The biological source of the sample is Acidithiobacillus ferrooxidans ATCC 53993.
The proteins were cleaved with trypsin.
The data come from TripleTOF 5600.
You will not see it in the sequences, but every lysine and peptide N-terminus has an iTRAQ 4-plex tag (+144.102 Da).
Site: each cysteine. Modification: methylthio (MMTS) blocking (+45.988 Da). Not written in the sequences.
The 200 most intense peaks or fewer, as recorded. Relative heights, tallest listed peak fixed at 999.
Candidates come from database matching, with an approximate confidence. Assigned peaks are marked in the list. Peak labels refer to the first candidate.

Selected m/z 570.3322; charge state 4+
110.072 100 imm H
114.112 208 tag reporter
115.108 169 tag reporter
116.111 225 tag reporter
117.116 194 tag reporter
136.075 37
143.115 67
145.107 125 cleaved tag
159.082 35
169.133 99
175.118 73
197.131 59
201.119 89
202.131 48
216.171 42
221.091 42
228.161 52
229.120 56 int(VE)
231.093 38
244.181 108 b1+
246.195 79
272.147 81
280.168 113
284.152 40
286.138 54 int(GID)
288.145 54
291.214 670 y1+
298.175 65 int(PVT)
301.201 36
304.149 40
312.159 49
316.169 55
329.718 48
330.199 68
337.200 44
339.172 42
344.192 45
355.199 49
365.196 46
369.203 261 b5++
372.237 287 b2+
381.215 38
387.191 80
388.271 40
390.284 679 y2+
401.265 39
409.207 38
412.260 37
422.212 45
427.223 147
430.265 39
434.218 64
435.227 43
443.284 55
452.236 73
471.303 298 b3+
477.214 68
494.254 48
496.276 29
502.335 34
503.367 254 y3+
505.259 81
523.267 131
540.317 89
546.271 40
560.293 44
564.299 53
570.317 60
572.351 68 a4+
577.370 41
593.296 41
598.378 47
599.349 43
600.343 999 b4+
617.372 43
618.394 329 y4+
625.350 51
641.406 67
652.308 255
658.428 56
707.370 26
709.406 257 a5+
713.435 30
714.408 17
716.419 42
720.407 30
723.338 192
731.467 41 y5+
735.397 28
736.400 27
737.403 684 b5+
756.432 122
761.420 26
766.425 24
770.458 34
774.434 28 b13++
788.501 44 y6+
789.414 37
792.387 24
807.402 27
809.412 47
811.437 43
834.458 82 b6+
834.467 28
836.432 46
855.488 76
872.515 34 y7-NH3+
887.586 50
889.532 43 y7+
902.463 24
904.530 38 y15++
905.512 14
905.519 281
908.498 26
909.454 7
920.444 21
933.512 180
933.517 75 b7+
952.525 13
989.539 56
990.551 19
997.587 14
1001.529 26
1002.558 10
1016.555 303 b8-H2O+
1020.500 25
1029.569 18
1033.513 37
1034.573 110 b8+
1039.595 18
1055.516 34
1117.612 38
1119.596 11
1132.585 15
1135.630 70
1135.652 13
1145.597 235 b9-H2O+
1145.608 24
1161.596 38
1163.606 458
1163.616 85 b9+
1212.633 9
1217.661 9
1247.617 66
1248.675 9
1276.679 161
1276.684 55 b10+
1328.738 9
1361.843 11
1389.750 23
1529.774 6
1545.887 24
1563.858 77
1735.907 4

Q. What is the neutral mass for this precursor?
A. Neutral mass: 2277.300 Da; formula: (m/z − 1.00728) × 4.

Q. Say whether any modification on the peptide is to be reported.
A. Nope.

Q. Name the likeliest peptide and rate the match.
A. VQVEHPVTELITGIDIVK
Confidence: confident, 99%
Close rivals: nothing close

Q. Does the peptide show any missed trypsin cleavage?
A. Count: 0.